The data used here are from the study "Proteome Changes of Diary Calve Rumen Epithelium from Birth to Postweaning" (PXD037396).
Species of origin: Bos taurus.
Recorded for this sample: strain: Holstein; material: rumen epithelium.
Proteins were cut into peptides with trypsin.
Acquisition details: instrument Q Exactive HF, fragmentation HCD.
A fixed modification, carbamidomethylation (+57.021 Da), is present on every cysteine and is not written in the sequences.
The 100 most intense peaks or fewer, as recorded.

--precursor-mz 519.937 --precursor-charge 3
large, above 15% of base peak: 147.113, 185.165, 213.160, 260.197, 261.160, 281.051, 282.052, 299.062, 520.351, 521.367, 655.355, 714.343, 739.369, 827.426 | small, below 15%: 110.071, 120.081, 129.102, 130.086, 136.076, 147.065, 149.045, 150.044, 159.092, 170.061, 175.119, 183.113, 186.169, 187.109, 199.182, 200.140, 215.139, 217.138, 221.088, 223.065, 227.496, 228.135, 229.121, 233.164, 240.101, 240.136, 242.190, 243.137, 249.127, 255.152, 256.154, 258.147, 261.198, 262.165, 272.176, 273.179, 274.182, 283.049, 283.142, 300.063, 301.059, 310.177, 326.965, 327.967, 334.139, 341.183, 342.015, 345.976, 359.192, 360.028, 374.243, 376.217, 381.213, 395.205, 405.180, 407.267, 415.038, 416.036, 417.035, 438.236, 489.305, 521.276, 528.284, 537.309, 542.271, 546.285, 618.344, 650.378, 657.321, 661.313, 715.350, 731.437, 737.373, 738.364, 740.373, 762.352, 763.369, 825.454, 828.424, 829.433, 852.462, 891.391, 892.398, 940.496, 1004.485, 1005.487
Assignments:
y1 +K	147.113
y3 +TQ	376.217
y4 +I	489.305
y5 +E	618.344
y6 +L	731.437
b2 +[-17.0265]-QK	240.136
b3 +T	341.183
y1-H2O	129.102
y1-NH3	130.086
y2-NH3	258.147
y3-NH3	359.192
b7-H2O^2	405.180
Match: [-17.0265]-QKTEDELLEITQK - 90%
Molecular formula: C67H112N16O26
Explained intensity: 7%
Bonds covered: 7 of 12
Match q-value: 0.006
Protein: Carboxylic ester hydrolase (BREH1, F6RL89)
Taxon: Bos taurus
Precursor neutral mass: 1556.789 Da